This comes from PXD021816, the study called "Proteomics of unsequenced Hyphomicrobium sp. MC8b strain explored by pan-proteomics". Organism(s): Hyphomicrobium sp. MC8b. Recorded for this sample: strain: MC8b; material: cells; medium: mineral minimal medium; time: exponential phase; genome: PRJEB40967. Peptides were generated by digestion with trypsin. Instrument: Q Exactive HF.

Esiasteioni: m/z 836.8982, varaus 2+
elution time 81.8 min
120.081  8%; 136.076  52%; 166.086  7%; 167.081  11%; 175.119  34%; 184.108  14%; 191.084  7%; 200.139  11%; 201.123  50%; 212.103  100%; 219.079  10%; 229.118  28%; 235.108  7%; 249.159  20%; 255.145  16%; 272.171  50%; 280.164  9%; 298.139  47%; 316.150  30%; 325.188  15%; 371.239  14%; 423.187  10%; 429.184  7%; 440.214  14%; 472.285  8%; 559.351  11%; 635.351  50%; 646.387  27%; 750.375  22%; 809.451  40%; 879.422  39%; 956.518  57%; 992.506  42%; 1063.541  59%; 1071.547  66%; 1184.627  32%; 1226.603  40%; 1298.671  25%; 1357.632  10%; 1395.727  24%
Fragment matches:
- y1, 175.119
- y2, 272.171
- y3, 371.239
- y4, 472.285
- y5, 635.351
- y6, 750.375
- y7, 879.422
- y7²⁺, 440.214
- y8, 992.506
- y9, 1063.541
- y10, 1226.603
- y11, 1357.632
- b2, 229.118
- b3, 316.150
- y2-NH3, 255.145
- b3-H2O, 298.139
- b4-H2O, 429.184
- a2, 201.123
- int SM-CO, 191.084
- int SM, 219.079
- int YA, 235.108
- imm Y, 136.076
Peptide candidates:
  DLSMYALEDYTVPR (confident)
PTMs: none; Theoretical neutral mass: 1671.7814 Da; Matched intensity: 57%; Bonds covered: 12 of 13; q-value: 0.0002; Observed mass: 1671.782 Da